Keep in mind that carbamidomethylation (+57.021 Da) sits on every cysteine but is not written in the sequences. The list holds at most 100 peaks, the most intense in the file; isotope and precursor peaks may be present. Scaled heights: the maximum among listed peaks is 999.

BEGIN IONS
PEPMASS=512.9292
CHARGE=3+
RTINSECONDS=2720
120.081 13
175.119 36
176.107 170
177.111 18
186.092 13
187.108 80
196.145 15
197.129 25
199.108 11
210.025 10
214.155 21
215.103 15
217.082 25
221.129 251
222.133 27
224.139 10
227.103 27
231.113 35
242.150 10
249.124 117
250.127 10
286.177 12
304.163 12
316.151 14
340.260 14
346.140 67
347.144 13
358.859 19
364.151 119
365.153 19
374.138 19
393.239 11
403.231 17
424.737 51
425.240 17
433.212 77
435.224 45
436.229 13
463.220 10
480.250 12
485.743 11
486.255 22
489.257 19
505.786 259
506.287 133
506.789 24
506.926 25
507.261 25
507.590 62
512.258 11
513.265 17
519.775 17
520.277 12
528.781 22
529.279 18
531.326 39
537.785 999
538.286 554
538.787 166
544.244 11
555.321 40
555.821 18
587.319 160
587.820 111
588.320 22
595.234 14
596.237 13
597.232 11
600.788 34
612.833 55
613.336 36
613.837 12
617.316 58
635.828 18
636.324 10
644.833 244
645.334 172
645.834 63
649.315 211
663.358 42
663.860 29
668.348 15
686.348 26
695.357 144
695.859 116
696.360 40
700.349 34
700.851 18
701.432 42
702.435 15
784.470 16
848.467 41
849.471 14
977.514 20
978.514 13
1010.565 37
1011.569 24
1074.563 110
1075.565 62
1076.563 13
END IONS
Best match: FTDVPEM(ox)GIKVER
ID confidence: 99%
Mods: oxidation on M7; Calculated monoisotopic mass: 1535.7654 Da; Cleavages seen: 11 of 12; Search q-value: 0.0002; Protein's organism: Dehalococcoides mccartyi; Observed mass: 1535.766 Da
Fragment assignments: 120.081 (imm. F), 175.119 (y1), 187.108 (int(DV-CO)), 197.129 (int(VP)), 199.108 (int(PE-CO)), 215.103 (int(DV)), 217.082 (int(TD)), 221.129 (a2), 222.133 (a2 isotope), 227.103 (int(PE)), 231.113 (b2-H2O), 249.124 (b2), 250.127 (b2 isotope), 304.163 (y2), 316.151 (int(TDV)), 346.140 (b3-H2O), 347.144 (b3-H2O isotope), 364.151 (b3), 365.153 (b3 isotope), 374.138 (int(PEM(ox))), 403.231 (y3), 424.737 (y7 2+), 425.240 (y7 2+ isotope), 435.224 (a4), 436.229 (a4 isotope), 463.220 (b4), 480.250 (y8-H2O 2+), 489.257 (y8 2+), 505.786 (y9-CH4SO 2+), 506.287 (y9-CH4SO 2+ isotope), 506.789 (y9-CH4SO 2+ 2nd isotope), 506.926 (p-H2O 3+), 507.261 (p-H2O 3+ isotope), 528.781 (y9-H2O 2+), 529.279 (y9-H2O 2+ isotope), 531.326 (y4), 537.785 (y9 2+), 538.286 (y9 2+ isotope), 538.787 (y9 2+ 2nd isotope), 544.244 (int(PEM(ox)GI)), 555.321 (y10-CH4SO 2+), 555.821 (y10-CH4SO 2+ isotope), 587.319 (y10 2+), 587.820 (y10 2+ isotope), 588.320 (y10 2+ 2nd isotope), 612.833 (y11-CH4SO 2+), 613.336 (y11-CH4SO 2+ isotope), 613.837 (y11-CH4SO 2+ 2nd isotope), 617.316 (b11 2+), 635.828 (y11-H2O 2+), 636.324 (y11-H2O 2+ isotope), 644.833 (y11 2+), 645.334 (y11 2+ isotope), 645.834 (y11 2+ 2nd isotope), 663.358 (y12-CH4SO 2+), 663.860 (y12-CH4SO 2+ isotope), 686.348 (y12-H2O 2+), 695.357 (y12 2+), 695.859 (y12 2+ isotope), 696.360 (y12 2+ 2nd isotope), 701.432 (y6), 702.435 (y6 isotope), 784.470 (y7-CH4SO), 848.467 (y7), 849.471 (y7 isotope), 977.514 (y8), 978.514 (y8 isotope), 1010.565 (y9-CH4SO), 1011.569 (y9-CH4SO isotope), 1074.563 (y9), 1075.565 (y9 isotope), 1076.563 (y9 2nd isotope)

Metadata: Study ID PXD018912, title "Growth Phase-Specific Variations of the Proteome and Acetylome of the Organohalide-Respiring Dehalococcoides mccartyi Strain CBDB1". The origin of the sample is Dehalococcoides mccartyi CBDB1. Cleavage enzyme: trypsin.